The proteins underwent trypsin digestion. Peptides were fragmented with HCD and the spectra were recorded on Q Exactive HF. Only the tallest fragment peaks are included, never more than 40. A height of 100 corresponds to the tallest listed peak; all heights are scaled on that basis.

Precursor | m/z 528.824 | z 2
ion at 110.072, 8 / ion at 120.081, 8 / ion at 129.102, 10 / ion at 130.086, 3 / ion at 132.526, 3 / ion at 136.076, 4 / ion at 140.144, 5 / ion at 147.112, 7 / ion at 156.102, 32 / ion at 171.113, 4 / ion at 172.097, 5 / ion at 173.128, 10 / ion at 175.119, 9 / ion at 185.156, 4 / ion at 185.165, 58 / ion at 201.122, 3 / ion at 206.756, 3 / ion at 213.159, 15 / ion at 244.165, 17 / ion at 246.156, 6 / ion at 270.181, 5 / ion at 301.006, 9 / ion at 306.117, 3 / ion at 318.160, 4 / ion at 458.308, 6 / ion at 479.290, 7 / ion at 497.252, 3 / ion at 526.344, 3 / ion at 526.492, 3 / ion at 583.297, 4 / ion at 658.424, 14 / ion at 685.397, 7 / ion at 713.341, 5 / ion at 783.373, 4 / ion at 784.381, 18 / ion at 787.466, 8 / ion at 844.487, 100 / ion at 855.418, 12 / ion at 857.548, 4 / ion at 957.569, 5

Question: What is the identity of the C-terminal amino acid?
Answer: R, that is, arginine.

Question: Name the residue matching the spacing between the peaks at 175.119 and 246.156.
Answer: The peaks are 71.037 apart, matching alanine (A) with residue mass 71.037.

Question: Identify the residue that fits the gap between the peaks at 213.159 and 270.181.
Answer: Peak-to-peak difference 57.022; matches glycine (G), residue mass 57.021.

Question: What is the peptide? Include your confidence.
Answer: {"VIGEK(lac)VLAR": "90%"}

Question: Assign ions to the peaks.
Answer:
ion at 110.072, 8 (unknown) / ion at 120.081, 8 (unknown) / ion at 129.102, 10 (unknown) / ion at 130.086, 3 (unknown) / ion at 132.526, 3 (unknown) / ion at 136.076, 4 (unknown) / ion at 140.144, 5 (unknown) / ion at 147.112, 7 (unknown) / ion at 156.102, 32 (unknown) / ion at 171.113, 4 (int(IG)) / ion at 172.097, 5 (unknown) / ion at 173.128, 10 (unknown) / ion at 175.119, 9 (y1+) / ion at 185.156, 4 (unknown) / ion at 185.165, 58 (a2+) / ion at 201.122, 3 (unknown) / ion at 206.756, 3 (unknown) / ion at 213.159, 15 (b2+) / ion at 244.165, 17 (unknown) / ion at 246.156, 6 (y2+) / ion at 270.181, 5 (b3+) / ion at 301.006, 9 (unknown) / ion at 306.117, 3 (unknown) / ion at 318.160, 4 (unknown) / ion at 458.308, 6 (y4+) / ion at 479.290, 7 (y8++) / ion at 497.252, 3 (unknown) / ion at 526.344, 3 (unknown) / ion at 526.492, 3 (unknown) / ion at 583.297, 4 (unknown) / ion at 658.424, 14 (y5+) / ion at 685.397, 7 (unknown) / ion at 713.341, 5 (unknown) / ion at 783.373, 4 (unknown) / ion at 784.381, 18 (unknown) / ion at 787.466, 8 (y6+) / ion at 844.487, 100 (y7+) / ion at 855.418, 12 (unknown) / ion at 857.548, 4 (unknown) / ion at 957.569, 5 (y8+)

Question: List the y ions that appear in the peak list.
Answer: y1, y2, y4, y5, y6, y7 and y8.

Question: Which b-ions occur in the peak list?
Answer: b2 and b3.